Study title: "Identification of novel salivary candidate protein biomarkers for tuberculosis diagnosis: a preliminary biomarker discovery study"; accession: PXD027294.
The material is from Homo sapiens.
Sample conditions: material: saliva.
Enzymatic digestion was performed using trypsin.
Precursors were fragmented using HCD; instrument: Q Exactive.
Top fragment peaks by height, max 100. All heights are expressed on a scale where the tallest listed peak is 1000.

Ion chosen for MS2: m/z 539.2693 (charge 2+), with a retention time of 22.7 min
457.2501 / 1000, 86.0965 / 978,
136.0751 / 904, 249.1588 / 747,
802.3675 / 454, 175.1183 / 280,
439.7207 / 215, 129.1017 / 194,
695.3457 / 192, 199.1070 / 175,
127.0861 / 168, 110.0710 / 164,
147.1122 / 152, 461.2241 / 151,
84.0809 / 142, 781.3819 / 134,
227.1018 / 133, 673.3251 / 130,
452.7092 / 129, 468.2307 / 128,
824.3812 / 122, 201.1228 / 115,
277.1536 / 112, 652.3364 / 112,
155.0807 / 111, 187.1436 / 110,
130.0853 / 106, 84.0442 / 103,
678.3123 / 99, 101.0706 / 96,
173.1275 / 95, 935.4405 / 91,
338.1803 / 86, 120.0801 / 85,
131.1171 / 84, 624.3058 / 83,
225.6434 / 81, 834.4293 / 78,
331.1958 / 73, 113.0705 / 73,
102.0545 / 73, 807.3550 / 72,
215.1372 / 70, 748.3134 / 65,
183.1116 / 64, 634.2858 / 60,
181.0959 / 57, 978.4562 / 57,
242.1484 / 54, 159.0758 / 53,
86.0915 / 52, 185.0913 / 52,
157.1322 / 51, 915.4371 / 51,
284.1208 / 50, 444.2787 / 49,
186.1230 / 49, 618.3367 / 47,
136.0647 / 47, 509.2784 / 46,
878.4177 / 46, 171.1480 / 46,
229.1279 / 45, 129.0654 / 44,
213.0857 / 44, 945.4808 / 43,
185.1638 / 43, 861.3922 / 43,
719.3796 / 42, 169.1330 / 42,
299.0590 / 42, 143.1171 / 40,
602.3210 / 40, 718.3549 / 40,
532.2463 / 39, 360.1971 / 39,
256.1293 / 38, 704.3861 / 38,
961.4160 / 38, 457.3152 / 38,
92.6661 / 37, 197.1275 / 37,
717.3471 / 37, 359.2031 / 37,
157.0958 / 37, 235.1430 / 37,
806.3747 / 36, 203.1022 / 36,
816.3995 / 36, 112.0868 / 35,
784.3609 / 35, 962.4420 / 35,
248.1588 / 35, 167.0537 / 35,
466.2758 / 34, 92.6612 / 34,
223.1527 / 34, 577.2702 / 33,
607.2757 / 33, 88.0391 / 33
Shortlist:
- VGPEADK(+43.01)YR [probable]
Modified residues: carbamylation on K7; Backbone bonds with an ion: 8 of 8; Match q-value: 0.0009; Organism: Homo sapiens; Measured neutral mass: 1076.524 Da
What each peak is: 84.0442 -> immonium E-H2O; 88.0391 -> immonium D; 102.0545 -> immonium E; 112.0868 -> immonium R-NH3; 129.1017 -> a2; 136.0751 -> immonium Y; 157.0958 -> b2; 175.1183 -> y1; 284.1208 -> GPE internal; 338.1803 -> y2; 452.7092 -> y7-NH3++; 461.2241 -> y7++; 509.2784 -> y3; 607.2757 -> y4-NH3; 624.3058 -> y4; 678.3123 -> y5-NH3; 695.3457 -> y5; 806.3747 -> y6-H2O; 807.3550 -> y6-NH3; 824.3812 -> y6; 961.4160 -> y8-NH3; 978.4562 -> y8